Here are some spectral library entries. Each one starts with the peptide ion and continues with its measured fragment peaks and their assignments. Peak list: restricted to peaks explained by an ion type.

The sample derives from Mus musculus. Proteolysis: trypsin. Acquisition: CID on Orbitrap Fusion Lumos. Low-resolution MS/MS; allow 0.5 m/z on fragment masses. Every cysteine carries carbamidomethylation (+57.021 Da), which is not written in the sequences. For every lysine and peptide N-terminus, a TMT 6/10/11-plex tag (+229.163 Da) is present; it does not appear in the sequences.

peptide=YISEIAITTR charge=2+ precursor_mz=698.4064
360.2 8 y3-NH3
365.2 19 a1
377.4 9 y3
393.2 59 b1
473.3 12 y4-NH3
478.3 11 a2
506.4 36 b2
561.1 19 y5
593.5 17 b3
674.4 58 y6
689.4 69 parent-H2O++
722.4 66 b4
803.5 13 y7
835.5 41 b5
890.4 73 y8
906.4 80 b6
907.5 12 b6 iso1
1003.6 100 y9
1019.5 44 b7
1120.7 9 b8
How sure: near certain, 99%

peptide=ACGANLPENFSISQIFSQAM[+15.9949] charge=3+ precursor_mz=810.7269
237.1 4 y2
452.2 14 y4
453.2 3 y4 iso1
589.2 3 b4
599.0 25 y5
600.2 5 y5 iso1
652.6 68 b10++
696.1 5 b11++
703.4 11 b5
704.4 4 b5 iso1
712.3 8 y6
713.3 4 y6 iso1
743.7 31 b12-H2O++
796.2 9 b13++
816.4 30 b6
817.3 15 b6 iso1
840.4 7 y7
841.3 3 y7 iso1
907.4 4 b15-H2O++
916.9 100 b15++
927.3 15 y8
990.5 42 b16++
1040.4 3 y9
1098.0 11 b18++
1127.5 4 y10
1503.8 5 b12
How sure: near certain, 99%

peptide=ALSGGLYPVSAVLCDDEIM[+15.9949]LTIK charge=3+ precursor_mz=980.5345
376.3 91 y1
377.3 23 y1 iso1
489.4 52 y2
490.4 17 y2 iso1
590.4 46 y3
591.4 21 y3 iso1
703.5 24 y4
704.5 14 y4 iso1
728.5 29 b6
729.8 34 b13++
798.7 9 y11++
850.5 32 y5
891.5 100 b7
1045.5 12 b18++
1322.7 8 y9
1344.8 20 b12
1457.9 13 b13
1482.8 8 y10
How sure: near certain, 99%